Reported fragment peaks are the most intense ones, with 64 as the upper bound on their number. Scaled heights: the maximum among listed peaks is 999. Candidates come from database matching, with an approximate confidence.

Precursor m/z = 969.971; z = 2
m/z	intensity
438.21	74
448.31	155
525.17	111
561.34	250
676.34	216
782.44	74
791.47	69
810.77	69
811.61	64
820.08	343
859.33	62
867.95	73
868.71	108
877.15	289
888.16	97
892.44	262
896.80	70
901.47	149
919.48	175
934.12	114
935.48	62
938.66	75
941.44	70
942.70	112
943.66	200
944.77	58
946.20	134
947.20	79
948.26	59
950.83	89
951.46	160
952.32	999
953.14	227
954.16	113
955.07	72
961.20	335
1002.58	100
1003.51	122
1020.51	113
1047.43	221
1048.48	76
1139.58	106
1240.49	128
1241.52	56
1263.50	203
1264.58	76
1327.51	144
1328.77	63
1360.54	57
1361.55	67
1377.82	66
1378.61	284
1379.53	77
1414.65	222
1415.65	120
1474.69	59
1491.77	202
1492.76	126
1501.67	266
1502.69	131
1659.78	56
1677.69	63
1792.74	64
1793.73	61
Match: SVNHSSSTLQTDDISVDK(+6)
Match confidence: 90%
Modifications: a heavy SILAC label on K18 | Theoretical neutral mass: 1937.9274 Da | Source protein: Actin cytoskeleton-regulatory complex protein PAN1 (PAN1, P32521)
Fragment ions:
b4 438.21
b5 525.17
y10-H2O(2+) 561.34
b8-H2O 782.44
y15-H2O(2+) 810.77
y15(2+) 820.08
y16-H2O(2+) 867.95
y16(2+) 877.15
p-H2O(2+) 961.20
y10 1139.58
y11 or b12-NH3 1240.49
y12 1327.51
y13 1414.65
y13 13C 1415.65
y14 1501.67
y14 13C 1502.69

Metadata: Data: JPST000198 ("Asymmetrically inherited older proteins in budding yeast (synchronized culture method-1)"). Organism: Saccharomyces cerevisiae. Sample details: material: daughter cells; treatment: alpha-factor synchronization; time: one cell cycle after G1 release; fraction: fraction 5. Protease: trypsin. Instrument | LTQ Orbitrap. MS2 resolution: low (0.5 m/z tolerance).